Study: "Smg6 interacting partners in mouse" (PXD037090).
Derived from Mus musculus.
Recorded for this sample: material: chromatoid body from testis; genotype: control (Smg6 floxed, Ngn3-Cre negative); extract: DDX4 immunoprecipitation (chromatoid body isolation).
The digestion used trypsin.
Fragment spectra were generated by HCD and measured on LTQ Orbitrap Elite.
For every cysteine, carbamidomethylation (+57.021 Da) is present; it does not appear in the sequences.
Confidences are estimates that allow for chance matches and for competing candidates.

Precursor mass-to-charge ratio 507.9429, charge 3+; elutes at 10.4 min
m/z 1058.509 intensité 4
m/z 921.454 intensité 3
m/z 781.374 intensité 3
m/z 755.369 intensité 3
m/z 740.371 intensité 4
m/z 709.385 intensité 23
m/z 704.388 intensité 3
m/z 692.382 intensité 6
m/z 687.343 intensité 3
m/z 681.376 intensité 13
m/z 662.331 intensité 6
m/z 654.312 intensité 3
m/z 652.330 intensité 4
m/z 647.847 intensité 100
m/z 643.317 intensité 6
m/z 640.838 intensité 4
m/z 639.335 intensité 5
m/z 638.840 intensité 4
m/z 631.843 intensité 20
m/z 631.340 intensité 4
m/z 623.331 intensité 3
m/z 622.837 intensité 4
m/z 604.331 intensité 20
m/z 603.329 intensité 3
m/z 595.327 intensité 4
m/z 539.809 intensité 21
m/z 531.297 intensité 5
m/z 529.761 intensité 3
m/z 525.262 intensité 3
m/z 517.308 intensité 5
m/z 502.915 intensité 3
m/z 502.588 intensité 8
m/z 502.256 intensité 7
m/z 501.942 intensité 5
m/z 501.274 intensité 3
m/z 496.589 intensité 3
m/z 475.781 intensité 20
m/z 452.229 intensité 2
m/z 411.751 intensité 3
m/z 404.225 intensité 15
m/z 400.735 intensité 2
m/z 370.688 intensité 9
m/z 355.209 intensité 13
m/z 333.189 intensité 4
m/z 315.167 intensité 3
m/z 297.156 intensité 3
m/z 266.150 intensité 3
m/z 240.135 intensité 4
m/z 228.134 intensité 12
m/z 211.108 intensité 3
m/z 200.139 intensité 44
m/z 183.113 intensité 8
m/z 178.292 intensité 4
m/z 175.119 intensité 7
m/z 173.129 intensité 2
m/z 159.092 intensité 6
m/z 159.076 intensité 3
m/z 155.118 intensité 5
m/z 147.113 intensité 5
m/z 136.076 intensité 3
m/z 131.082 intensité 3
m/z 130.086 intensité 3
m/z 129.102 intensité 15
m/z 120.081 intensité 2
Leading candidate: NLSEQGALPPRPSR
Confidence: 99%
Modifications: none | Formula: C64H108N22O21 | Calculated mass: 1520.8059 Da | Mass error: +0.6 ppm | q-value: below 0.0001 | Protein: Cullin-9 (Cul9, Q80TT8) | Residues: 322-335 | Taxon: Mus musculus
Identified fragments: 175.119 -> y1+, 200.139 -> a2+, 211.108 -> b2-NH3+, 228.134 -> b2+, 297.156 -> b3-H2O+, 315.167 -> b3+, 355.209 -> y6++, 411.751 -> y7++, 475.781 -> y9++, 501.942 -> precursor-H2O+++, 531.297 -> y10-NH3++, 539.809 -> y10++, 595.327 -> y5-NH3+, 604.331 -> y11++, 638.840 -> y12-H2O++, 639.335 -> y12-NH3++, 647.847 -> y12++, 692.382 -> y6-NH3+, 704.388 -> y13++